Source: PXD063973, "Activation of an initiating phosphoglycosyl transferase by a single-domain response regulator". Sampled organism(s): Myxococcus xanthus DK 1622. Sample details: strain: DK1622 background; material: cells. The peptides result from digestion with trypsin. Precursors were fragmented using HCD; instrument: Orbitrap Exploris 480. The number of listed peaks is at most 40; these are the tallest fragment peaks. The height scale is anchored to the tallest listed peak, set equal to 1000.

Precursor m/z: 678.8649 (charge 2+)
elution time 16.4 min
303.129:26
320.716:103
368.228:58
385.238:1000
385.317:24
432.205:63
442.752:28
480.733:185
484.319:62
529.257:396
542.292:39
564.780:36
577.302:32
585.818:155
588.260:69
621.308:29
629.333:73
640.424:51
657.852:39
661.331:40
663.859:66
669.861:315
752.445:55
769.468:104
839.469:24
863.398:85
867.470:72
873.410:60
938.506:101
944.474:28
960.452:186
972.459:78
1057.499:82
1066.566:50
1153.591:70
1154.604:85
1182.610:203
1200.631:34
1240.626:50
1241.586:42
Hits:
- VSSGAADERVPLR, probability 99%
Modifications: none
Error: -0.4 ppm
Matched intensity: 67%
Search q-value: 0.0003
Species: Myxococcus xanthus
Residues whose order the peaks leave open: G4-A6, P11-L12
Annotation:
- SSGA internal, 303.129
- y3-17, 368.228
- y6(2+), 385.238
- y7(2+), 442.752
- y4, 484.319
- y10(2+), 542.292
- y11-17(2+), 577.302
- y11(2+), 585.818
- b7, 588.260
- y12(2+), 629.333
- y5, 640.424
- precursor-18(2+), 669.861
- y6-17, 752.445
- y6, 769.468
- y7-17, 867.470
- b9, 873.410
- y8-17, 938.506
- a10, 944.474
- b10, 972.459
- y10-17, 1066.566
- y11-17, 1153.591
- y11-17+i, 1154.604
- b12, 1182.610
- y12-17, 1240.626